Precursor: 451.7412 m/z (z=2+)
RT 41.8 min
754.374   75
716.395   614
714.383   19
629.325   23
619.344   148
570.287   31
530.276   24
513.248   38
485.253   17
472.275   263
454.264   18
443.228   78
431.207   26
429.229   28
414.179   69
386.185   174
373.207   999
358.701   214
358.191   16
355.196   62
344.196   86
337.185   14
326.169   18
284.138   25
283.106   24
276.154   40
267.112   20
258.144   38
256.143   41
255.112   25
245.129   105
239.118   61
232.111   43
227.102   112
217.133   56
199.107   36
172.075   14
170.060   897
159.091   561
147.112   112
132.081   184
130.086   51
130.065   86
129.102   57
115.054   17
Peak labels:
147.112  y1
276.154  y2
373.207  y3
472.275  y4
619.344  y5
716.395  y6
358.701  y6 2+
284.138  b2
431.207  b3
530.276  b4
129.102  y1-H2O
130.086  y1-NH3
258.144  y2-H2O
355.196  y3-H2O
454.264  y4-H2O
256.143  a2
443.228  precursor-NH3 2+
199.107  internal-PE-CO
217.133  internal-PF-CO
227.102  internal-PE
245.129  internal-PF
326.169  internal-VPE
344.196  internal-PFV
570.287  internal-PFVPE
159.091  imm. W
Peptide matches:
- WPFVPEK: 99%
Monoisotopic mass: 901.4698 Da | Error: -2.1 ppm | Matched intensity: 67% | Bonds covered: 6 of 6 | From protein: Alpha-protein kinase 1 (ALPK1, Q96QP1) | Protein positions: 59-65 | Species: Homo sapiens | Observed mass: 901.468 Da | Residues whose order the peaks leave open: none

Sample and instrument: The sample material stems from Homo sapiens. The proteins had been digested by trypsin. Spectra were acquired by HCD fragmentation.